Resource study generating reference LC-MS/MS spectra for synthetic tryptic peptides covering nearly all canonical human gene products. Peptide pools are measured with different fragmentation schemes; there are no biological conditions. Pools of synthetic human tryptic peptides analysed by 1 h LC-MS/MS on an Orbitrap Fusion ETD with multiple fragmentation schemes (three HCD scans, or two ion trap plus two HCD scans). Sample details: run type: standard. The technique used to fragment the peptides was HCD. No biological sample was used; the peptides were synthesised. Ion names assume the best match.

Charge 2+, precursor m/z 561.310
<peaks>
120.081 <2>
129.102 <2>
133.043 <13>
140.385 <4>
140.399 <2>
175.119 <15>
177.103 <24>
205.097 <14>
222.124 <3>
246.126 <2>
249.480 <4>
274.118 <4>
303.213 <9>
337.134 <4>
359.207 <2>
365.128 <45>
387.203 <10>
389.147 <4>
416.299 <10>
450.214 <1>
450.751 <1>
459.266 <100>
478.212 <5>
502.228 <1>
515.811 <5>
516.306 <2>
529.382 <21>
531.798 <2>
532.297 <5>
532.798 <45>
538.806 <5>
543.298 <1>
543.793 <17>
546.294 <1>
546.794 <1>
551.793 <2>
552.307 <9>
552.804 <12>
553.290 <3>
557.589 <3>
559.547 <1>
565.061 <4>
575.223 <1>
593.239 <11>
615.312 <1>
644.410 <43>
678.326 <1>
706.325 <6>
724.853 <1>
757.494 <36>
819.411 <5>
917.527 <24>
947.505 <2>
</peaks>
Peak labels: 175.119 is y1 | 303.213 is y2 | 416.299 is y3 | 529.382 is y4 | 644.410 is y5 | 757.494 is y6 | 917.527 is y7 | 459.266 is y7++ | 532.798 is y8++ | 205.097 is b2 | 365.128 is b3 | 478.212 is b4 | 593.239 is b5 | 706.325 is b6 | 819.411 is b7 | 947.505 is b8 | 450.751 is y7-NH3++ | 177.103 is a2 | 337.134 is a3 | 678.326 is a6 | 552.307 is precursor-H2O++ | 389.147 is internal C[Carbamidomethyl]ID | 120.081 is Imm-F | 133.043 is Imm-C(cam) | 552.804 is precursor-H2O++ iso1
Sequence: GFC[Carbamidomethyl]IDILKR [99%]
Modifications: carbamidomethylation on C3 | Chemical formula: C50H84N14O13S | Monoisotopic mass: 1120.6063 Da | Intensity explained: 84% | Neutral mass: 1120.605 Da